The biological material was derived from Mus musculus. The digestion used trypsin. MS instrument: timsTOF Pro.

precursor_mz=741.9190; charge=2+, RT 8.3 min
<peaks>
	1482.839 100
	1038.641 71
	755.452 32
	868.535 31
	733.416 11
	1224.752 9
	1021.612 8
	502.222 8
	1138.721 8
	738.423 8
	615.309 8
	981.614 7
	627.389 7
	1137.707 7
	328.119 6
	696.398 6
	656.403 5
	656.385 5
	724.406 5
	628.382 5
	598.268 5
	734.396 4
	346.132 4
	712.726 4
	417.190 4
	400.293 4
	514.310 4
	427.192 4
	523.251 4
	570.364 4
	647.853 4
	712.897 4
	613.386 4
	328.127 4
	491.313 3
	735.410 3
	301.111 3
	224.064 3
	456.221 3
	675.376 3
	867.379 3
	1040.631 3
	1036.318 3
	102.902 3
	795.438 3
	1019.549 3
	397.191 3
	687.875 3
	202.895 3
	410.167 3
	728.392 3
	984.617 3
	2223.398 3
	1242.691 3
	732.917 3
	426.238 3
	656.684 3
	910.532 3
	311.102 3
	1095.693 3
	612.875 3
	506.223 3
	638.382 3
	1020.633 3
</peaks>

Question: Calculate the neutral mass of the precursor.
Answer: 1481.823 Da, i.e. (m/z − 1.00728) × 2.

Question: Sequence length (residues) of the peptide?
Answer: Length: 13 residues.

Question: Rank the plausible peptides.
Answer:
#1 (cam)-NSSVGLIQLNRPK (good)

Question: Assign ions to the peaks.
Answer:
| m/z | ion |
|---|---|
| 1482.84 | precursor |
| 1038.64 | y9 |
| 755.45 | y6 |
| 868.54 | y7 |
| 733.42 | precursor-NH3(2+) |
| 1224.75 | y11 |
| 1021.61 | y9-NH3 |
| 502.22 | b5 |
| 738.42 | y6-NH3 |
| 615.31 | b6 |
| 981.61 | y8 |
| 627.39 | y5 |
| 1137.71 | y10 |
| 656.39 | y12(2+) |
| 346.13 | b3 |
| 514.31 | y4 |
| 427.19 | b4-H2O |
| 328.13 | b3-H2O |
| 491.31 | y8(2+) |
| 728.39 | b7 |
| 732.92 | precursor-H2O(2+) |
| 612.88 | y11(2+) |

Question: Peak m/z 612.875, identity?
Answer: That's y11(2+) at m/z 612.875, in other words the last 11 residues (SVGLIQLNRPK), charge 2+.

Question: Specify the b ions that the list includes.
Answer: b3, b5, b6 and b7.

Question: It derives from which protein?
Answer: Enoyl-CoA hydratase, mitochondrial (Echs1, Q8BH95), residues 44 to 56; it is shared, with other genes numbering 1.

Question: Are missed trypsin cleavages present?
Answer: Missed cleavages: none.